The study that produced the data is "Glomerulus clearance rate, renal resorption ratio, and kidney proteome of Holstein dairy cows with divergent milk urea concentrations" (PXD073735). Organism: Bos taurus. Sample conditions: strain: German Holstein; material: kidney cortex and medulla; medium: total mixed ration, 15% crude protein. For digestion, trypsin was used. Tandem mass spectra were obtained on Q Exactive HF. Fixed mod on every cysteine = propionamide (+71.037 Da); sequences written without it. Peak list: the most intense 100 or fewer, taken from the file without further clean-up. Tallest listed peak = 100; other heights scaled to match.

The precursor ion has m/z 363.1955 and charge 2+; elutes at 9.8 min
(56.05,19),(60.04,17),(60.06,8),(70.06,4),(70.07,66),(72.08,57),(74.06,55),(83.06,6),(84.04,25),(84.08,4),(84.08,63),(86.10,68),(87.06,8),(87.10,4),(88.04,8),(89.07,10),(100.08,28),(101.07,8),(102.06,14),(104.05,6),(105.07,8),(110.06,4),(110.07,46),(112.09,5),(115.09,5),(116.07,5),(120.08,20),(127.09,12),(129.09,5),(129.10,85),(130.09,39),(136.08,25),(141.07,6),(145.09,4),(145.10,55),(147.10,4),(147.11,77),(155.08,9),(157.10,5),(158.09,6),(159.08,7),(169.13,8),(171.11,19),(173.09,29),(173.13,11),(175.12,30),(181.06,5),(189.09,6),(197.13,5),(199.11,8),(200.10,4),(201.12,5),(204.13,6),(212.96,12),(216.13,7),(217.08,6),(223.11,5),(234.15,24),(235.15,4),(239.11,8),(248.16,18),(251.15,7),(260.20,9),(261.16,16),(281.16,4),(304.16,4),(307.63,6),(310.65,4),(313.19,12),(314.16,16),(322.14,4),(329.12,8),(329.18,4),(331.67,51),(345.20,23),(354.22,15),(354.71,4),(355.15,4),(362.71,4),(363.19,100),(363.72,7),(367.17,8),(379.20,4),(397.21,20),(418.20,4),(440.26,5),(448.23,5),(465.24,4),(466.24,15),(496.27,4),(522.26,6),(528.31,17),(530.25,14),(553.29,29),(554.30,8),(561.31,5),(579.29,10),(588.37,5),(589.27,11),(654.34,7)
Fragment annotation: y1 at 147.11, y2 at 234.15, y3 at 397.21, y4 at 496.27, y5 at 553.29, y6 at 654.34, b2 at 173.09, b4 at 329.18, b6 at 579.29, y1-H2O at 129.10, y1-NH3 at 130.09, y2-H2O at 216.13, y3-H2O at 379.20, b2-H2O at 155.08, a2 at 145.10, immonium S at 60.04, immonium V at 72.08, immonium T at 74.06, immonium K-NH3 at 84.08, immonium Y at 136.08
Proposed sequence: ATGVYSK (99%)
Calculated monoisotopic mass: 724.3756 Da; Explained intensity: 39%; Order taken from the database: none